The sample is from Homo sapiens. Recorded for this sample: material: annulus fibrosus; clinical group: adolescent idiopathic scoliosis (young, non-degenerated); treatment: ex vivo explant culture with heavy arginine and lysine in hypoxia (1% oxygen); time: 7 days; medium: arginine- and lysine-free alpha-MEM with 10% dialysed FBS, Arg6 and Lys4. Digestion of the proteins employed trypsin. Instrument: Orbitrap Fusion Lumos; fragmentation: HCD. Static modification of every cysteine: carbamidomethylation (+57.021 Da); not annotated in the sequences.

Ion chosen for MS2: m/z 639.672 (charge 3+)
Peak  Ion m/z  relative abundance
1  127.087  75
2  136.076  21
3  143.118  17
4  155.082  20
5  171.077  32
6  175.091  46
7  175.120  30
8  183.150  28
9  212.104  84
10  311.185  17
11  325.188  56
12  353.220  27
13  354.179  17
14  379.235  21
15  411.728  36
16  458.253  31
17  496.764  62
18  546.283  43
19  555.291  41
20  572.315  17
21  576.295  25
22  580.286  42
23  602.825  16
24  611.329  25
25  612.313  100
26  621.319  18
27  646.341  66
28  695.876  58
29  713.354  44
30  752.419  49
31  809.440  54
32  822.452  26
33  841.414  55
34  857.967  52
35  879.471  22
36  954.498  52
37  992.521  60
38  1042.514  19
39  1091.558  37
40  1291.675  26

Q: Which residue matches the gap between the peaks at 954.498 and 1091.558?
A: That is a gap of 137.060, so it matches histidine (H) (residue mass 137.059).

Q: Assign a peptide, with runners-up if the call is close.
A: AMPNLVSLHLQHCQIR
Reliability: 99%

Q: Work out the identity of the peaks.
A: 212.104 [PN internal], 646.341 [y10²⁺], 695.876 [y11²⁺], 325.188 [PNL internal], 841.414 [y6], 809.440 [y13²⁺], 954.498 [y7], 857.967 [y14²⁺], 752.419 [y12²⁺], 175.091 [a2], 546.283 [y8²⁺], 1091.558 [y8], 175.120 [y1], 1291.675 [y10], 576.295 [y4], 572.315 [y14³⁺]